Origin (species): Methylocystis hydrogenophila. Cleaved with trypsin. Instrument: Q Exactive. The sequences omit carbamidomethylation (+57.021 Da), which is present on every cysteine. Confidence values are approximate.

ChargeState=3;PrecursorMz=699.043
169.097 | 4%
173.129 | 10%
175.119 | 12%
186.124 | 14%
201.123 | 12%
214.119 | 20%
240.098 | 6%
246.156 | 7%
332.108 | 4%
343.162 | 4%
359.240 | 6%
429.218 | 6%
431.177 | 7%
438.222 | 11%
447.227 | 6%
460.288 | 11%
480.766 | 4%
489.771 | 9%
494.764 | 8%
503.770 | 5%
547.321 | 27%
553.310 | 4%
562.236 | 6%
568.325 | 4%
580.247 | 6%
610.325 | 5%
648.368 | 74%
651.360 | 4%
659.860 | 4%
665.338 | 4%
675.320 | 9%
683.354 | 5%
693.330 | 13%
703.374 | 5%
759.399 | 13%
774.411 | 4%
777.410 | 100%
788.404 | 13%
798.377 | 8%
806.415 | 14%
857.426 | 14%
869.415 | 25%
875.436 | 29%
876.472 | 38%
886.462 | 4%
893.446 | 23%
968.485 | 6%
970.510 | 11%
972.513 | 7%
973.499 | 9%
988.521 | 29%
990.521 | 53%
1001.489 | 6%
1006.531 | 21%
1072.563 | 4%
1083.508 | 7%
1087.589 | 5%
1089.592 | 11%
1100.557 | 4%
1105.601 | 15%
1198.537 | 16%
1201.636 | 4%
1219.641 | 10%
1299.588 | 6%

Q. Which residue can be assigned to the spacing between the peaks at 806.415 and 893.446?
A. The residue matching the gap of 87.031 is serine (S), residue mass 87.032.

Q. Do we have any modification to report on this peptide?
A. None.

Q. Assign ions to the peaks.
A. 175.119 (y1 +R), 246.156 (y2 +A), 359.240 (y3 +I), 460.288 (y4 +T), 547.321 (y5 +S), 648.368 (y6 +T), 777.410 (y7 +E), 876.472 (y8 +V), 990.521 (y9 +N), 1089.592 (y10 +V), 580.247 (b5), 693.330 (b6 +I), 806.415 (b7 +L), 893.446 (b8 +S), 447.227 (b8^2), 1006.531 (b9 +I), 503.770 (b9^2), 1105.601 (b10 +V), 1219.641 (b11 +N), 610.325 (b11^2), 659.860 (b12^2 +V), 759.399 (y7-H2O), 972.513 (y9-H2O), 973.499 (y9-NH3), 1072.563 (y10-NH3), 240.098 (b2-H2O), 562.236 (b5-H2O), 675.320 (b6-H2O), 788.404 (b7-H2O), 875.436 (b8-H2O), 438.222 (b8-H2O^2), 988.521 (b9-H2O), 494.764 (b9-H2O^2), 1087.589 (b10-H2O), 1201.636 (b11-H2O), 665.338 (a6), 173.129 (int(LS-CO)), 186.124 (int(VN-CO)), 201.123 (int(LS)), 214.119 (int(VN)), 343.162 (int(NVE))

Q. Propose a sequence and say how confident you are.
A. EQGQHILSIVNVETSTIAR
ID confidence: almost certain, 99%
Competing matches: -

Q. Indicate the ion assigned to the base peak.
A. m/z 777.410 is identified as y7, representing the last 7 residues (ETSTIAR), charge 1+.

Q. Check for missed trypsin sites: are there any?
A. Zero missed sites.

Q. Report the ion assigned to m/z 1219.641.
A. The peak at m/z 1219.641 belongs to b11, i.e. the first 11 residues (EQGQHILSIVN), charge 1+.